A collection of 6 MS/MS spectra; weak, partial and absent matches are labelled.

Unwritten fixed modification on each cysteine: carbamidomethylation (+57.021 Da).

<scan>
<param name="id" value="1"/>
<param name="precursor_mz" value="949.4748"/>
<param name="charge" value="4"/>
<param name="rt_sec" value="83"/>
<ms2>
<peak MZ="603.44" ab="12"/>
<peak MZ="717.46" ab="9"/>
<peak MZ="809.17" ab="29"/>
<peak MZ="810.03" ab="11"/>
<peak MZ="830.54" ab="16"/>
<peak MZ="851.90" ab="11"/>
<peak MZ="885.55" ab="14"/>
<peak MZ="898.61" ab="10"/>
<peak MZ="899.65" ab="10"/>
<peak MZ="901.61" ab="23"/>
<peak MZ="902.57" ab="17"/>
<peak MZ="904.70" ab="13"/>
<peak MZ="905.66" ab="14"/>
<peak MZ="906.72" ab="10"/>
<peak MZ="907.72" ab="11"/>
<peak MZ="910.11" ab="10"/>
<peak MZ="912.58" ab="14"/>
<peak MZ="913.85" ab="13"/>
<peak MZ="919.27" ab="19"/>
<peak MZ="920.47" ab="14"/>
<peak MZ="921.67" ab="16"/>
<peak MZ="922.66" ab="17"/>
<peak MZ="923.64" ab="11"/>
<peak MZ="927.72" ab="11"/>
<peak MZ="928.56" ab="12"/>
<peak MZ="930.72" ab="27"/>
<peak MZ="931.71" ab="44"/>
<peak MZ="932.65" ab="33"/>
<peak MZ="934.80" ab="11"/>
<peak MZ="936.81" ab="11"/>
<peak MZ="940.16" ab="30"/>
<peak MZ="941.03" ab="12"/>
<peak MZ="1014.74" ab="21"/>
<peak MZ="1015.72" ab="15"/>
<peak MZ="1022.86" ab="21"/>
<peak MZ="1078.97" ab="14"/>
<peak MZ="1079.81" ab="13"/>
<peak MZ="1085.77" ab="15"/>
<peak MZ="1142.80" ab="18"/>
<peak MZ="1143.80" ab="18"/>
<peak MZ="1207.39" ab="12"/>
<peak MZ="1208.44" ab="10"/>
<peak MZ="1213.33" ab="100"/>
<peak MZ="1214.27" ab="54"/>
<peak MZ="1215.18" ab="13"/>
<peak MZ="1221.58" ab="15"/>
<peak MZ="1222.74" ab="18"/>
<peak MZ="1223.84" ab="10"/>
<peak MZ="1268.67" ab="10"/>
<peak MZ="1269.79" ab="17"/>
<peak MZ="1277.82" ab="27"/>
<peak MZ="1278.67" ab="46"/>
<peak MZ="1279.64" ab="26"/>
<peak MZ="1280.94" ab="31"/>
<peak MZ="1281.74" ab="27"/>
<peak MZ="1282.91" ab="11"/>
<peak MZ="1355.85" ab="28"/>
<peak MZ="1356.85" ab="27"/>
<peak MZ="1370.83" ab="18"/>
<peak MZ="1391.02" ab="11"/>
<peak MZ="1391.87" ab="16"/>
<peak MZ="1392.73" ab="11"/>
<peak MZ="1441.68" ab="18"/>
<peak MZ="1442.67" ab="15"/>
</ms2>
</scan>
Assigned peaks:
717.46 → b7
830.54 → y7 or b8
901.61 → b9
902.57 → b9 isotope
1014.74 → b10
1015.72 → b10 isotope
1085.77 → b11 or b21++
1142.80 → b12
1213.33 → y20++
1277.82 → y21++
1355.85 → y23++
1370.83 → b14
Likeliest peptide: KTSSLSILAIAGVEPYQEKPGEEYMNEAQLSHFK
Match probability: 90%
Measured neutral mass: 3793.870 Da

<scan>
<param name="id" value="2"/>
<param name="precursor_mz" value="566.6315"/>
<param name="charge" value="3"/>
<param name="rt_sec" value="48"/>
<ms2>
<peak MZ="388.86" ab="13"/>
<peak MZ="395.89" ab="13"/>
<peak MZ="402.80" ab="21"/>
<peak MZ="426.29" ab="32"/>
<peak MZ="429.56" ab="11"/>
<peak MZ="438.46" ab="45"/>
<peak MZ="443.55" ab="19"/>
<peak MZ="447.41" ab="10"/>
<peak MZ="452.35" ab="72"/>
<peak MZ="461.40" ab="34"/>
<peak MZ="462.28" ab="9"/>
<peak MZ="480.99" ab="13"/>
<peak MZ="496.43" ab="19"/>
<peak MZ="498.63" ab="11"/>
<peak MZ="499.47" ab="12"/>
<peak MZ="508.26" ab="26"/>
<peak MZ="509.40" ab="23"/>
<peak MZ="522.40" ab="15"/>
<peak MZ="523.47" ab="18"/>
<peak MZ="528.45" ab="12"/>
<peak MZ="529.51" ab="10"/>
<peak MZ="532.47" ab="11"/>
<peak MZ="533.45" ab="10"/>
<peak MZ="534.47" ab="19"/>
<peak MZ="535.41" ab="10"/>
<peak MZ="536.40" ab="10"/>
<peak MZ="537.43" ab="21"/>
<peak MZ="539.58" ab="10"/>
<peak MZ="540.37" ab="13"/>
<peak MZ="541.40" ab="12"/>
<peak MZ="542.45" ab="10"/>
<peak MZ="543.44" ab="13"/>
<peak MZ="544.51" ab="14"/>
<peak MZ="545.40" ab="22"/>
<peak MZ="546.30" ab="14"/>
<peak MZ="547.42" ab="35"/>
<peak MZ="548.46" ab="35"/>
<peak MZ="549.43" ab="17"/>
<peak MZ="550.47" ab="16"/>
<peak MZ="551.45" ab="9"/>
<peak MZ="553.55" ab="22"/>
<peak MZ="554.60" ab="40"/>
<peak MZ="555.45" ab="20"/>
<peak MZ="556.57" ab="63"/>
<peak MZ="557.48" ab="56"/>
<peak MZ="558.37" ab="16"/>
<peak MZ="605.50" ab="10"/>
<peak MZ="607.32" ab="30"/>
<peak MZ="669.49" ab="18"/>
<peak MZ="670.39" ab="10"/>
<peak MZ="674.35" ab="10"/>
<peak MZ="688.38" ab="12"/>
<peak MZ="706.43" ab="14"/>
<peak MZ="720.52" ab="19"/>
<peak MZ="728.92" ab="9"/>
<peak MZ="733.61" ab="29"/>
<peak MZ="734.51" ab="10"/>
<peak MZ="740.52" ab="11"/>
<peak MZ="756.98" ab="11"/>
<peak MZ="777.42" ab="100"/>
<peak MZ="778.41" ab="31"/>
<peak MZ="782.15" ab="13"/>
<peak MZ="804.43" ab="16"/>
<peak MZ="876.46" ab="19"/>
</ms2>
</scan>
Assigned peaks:
452.35 → b4 or b8-H2O++
461.40 → b8++
508.26 → y4
607.32 → y5
777.42 → y7
778.41 → y7 isotope
876.46 → y8
Likeliest peptide: EKGHEQLVGLVMTEK
Match probability: 90%
Measured neutral mass: 1696.873 Da

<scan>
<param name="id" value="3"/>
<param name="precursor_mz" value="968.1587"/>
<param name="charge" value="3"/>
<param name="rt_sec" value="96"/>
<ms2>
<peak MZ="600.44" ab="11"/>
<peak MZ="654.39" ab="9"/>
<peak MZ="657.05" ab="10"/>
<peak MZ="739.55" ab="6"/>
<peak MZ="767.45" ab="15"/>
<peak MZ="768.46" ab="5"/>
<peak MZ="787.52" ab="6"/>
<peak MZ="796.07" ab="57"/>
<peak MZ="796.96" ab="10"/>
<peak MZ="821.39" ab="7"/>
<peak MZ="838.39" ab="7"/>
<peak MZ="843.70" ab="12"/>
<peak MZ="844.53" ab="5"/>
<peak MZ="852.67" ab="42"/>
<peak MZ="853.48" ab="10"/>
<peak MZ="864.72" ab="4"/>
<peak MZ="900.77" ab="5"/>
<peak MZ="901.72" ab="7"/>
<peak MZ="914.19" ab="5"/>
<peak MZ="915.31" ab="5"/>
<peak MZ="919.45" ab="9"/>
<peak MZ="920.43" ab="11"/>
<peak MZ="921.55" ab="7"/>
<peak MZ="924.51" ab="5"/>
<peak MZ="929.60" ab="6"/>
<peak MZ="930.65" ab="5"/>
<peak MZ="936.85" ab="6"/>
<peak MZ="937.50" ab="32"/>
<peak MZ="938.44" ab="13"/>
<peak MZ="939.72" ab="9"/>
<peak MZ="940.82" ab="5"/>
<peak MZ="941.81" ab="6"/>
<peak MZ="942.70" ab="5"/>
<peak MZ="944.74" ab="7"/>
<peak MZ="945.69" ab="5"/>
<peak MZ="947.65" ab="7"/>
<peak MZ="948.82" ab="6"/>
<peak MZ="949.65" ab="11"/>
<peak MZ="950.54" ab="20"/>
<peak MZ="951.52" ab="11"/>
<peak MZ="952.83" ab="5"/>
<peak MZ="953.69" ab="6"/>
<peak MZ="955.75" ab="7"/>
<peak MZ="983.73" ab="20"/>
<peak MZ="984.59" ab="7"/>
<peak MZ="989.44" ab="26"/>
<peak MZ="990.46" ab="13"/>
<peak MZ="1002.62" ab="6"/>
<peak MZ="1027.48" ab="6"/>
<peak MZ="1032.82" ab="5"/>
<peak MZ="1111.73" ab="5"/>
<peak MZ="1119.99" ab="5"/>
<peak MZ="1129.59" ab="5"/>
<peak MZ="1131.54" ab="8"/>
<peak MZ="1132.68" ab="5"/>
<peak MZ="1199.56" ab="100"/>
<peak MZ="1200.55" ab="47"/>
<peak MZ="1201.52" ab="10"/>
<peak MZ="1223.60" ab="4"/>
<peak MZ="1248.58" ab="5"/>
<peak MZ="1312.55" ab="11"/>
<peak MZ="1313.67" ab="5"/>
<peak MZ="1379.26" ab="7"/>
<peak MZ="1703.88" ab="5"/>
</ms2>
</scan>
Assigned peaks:
600.44 → y11++
657.05 → y12++
739.55 → b13++
796.07 → b14++
838.39 → b7
843.70 → b15-H2O++
852.67 → b15++
919.45 → b8-H2O
920.43 → b8-NH3
921.55 → b8-NH3 isotope
937.50 → b8
938.44 → b8 isotope
983.73 → y18++
989.44 → y9
990.46 → y9 isotope
1199.56 → y11
1200.55 → y11 isotope
1248.58 → b11
1312.55 → y12
1313.67 → y12 isotope
1703.88 → b15
Likeliest peptide: FINTM[+15.9949]SQVPTITQLLPLPASEDDDLK
Match probability: 90%
Measured neutral mass: 2901.454 Da

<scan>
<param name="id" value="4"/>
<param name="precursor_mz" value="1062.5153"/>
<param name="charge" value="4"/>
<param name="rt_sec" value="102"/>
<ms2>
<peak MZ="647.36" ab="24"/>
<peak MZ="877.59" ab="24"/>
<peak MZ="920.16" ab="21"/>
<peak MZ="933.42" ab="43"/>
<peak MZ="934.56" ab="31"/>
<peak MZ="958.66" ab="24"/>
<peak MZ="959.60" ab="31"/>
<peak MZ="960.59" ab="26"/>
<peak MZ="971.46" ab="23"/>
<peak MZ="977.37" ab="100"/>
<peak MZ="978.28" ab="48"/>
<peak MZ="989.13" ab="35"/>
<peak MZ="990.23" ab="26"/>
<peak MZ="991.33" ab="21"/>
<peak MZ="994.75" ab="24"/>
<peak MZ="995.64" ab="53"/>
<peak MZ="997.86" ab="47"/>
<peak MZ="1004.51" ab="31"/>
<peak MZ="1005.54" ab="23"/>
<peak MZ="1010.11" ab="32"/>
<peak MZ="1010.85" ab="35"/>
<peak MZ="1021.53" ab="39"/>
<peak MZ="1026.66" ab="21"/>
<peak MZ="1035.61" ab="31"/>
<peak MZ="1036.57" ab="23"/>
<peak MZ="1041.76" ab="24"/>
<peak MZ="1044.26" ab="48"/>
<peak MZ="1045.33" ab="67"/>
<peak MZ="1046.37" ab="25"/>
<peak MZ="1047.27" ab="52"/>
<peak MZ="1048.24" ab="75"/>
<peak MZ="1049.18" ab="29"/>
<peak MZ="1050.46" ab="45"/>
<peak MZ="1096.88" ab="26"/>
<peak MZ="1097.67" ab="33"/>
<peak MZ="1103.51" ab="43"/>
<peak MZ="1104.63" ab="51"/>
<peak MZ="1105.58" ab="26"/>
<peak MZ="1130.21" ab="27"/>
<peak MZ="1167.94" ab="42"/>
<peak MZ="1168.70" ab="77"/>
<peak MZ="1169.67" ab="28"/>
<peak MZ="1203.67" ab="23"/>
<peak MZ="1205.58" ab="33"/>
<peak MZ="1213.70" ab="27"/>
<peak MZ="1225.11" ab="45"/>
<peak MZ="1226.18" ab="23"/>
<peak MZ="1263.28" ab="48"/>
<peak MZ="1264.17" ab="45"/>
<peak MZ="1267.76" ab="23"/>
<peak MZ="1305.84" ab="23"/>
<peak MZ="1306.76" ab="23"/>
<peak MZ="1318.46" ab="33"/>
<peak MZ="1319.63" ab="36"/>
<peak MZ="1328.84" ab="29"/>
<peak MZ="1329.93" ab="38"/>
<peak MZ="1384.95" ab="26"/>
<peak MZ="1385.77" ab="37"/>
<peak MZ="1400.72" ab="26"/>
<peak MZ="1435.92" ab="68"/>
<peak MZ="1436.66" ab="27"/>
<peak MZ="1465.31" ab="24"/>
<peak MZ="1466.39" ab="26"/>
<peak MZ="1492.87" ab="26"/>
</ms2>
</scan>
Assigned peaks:
647.36 → y5
920.16 → y25+++
959.60 → b9
977.37 → y27+++ or y17++
1004.51 → y8
1005.54 → y8 isotope
1048.24 → y29+++
1103.51 → y9
1130.21 → y31+++
1267.76 → y35+++
1329.93 → y37+++
1400.72 → y12
1436.66 → y26++
1465.31 → y27++
Likeliest peptide: LFADEGINVM[+15.9949]LVGDSLGM[+15.9949]TIQGHDSTLPVTVEDIAYHTR
Match probability: 90%
Measured neutral mass: 4246.032 Da

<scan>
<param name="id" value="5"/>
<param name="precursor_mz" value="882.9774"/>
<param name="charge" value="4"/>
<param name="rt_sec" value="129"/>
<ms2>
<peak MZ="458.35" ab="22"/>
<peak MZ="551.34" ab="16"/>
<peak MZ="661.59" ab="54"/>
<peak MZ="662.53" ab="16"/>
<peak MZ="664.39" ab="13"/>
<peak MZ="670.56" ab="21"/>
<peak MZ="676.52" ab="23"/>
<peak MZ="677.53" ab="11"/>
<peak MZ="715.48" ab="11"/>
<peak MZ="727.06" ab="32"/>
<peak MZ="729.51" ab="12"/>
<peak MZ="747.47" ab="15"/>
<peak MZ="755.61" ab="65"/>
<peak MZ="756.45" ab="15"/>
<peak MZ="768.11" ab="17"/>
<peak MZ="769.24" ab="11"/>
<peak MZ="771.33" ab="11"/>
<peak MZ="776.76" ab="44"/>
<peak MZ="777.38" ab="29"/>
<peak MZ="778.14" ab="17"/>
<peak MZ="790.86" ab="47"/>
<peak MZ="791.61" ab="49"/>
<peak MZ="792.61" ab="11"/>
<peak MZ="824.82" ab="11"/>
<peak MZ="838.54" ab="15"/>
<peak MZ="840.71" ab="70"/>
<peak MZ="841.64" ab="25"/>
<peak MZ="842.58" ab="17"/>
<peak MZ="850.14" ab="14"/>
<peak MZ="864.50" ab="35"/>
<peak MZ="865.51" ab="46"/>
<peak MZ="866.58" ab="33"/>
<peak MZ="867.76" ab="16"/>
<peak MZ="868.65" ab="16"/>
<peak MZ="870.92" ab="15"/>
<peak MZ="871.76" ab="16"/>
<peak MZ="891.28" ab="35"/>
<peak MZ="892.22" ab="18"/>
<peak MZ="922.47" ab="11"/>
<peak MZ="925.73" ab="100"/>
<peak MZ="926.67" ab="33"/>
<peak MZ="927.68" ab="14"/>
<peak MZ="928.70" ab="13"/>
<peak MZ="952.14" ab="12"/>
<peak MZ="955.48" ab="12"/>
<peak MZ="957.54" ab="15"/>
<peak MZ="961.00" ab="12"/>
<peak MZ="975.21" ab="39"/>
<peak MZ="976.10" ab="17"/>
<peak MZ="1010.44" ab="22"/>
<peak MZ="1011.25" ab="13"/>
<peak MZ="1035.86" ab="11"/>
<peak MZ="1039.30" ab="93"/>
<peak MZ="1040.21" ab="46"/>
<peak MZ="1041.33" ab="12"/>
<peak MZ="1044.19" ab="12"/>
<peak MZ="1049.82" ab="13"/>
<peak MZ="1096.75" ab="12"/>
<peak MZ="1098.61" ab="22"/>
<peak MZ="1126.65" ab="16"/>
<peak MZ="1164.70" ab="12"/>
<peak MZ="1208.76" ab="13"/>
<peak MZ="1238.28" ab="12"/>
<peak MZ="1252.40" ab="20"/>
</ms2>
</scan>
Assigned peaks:
458.35 → y4
676.52 → y6
677.53 → y6 isotope
729.51 → y7-H2O
747.47 → y7
771.33 → b8
790.86 → b17++
840.71 → b18++
891.28 → b19++
925.73 → y17++
957.54 → b10
975.21 → y18++
1010.44 → y19++
1039.30 → y20++
1126.65 → y10
1238.28 → y24++
Likeliest peptide: FPVSVALGADPATILGAVTPVPDTLSEYAFAGLLR
Match probability: 90%
Measured neutral mass: 3527.880 Da

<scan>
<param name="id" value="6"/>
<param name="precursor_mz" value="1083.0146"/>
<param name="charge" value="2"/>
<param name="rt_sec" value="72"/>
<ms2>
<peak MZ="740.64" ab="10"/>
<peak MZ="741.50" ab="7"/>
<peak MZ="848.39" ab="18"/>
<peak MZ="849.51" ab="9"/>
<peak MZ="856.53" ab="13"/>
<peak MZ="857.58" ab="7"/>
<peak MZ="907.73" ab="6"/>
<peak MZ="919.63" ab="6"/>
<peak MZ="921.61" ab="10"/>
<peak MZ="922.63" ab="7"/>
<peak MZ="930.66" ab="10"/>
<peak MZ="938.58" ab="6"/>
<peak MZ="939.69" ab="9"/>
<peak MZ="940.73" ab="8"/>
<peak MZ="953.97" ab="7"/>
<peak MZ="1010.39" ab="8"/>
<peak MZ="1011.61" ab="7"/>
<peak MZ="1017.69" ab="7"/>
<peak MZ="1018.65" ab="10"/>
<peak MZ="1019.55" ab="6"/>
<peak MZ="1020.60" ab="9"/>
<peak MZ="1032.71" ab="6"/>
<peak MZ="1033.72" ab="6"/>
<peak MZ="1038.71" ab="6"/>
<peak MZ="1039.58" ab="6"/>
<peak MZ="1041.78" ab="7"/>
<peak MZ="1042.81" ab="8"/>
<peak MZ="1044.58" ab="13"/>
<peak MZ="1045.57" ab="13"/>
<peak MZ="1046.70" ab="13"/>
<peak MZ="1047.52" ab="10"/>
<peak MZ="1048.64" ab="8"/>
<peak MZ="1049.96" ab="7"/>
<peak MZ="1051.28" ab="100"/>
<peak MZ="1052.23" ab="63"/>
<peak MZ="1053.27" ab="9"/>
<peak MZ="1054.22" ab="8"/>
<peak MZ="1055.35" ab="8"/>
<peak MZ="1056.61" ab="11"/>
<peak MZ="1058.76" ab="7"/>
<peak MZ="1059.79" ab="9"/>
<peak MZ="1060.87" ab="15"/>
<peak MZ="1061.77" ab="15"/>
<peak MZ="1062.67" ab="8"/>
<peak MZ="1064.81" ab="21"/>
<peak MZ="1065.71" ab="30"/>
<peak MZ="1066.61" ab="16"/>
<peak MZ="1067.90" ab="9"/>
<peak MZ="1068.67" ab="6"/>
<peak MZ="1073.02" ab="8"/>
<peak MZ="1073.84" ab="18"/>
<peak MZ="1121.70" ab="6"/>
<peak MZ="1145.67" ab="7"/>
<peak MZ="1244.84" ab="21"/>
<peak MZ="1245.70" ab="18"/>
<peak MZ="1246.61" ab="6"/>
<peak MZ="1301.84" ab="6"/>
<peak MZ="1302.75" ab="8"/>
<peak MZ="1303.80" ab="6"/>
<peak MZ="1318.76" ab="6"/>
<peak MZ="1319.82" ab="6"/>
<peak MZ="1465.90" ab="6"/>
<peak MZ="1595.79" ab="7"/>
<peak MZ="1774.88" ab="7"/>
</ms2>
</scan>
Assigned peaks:
848.39 → b7
849.51 → b7 isotope
921.61 → y7
922.63 → y7 isotope
930.66 → y15-H2O++
939.69 → y15++
1020.60 → y8
1032.71 → y17++
1044.58 → b9
1121.70 → y9
1145.67 → b10
1244.84 → b11
1245.70 → b11 isotope
1301.84 → b12
1595.79 → b14
Likeliest peptide: TGEQFERPVTVGYMYM[+15.9949]LK
Match probability: 55%
Close rivals: TGEQFERPVTVGYM[+15.9949]YMLK (35%)
Same sequence; the site is what is uncertain.
Measured neutral mass: 2164.015 Da

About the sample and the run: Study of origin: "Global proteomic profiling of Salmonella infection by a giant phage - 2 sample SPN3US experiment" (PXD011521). Proteolysis: trypsin. Acquired on LTQ Orbitrap Velos. The fragment scans are low resolution (about ±0.5 m/z).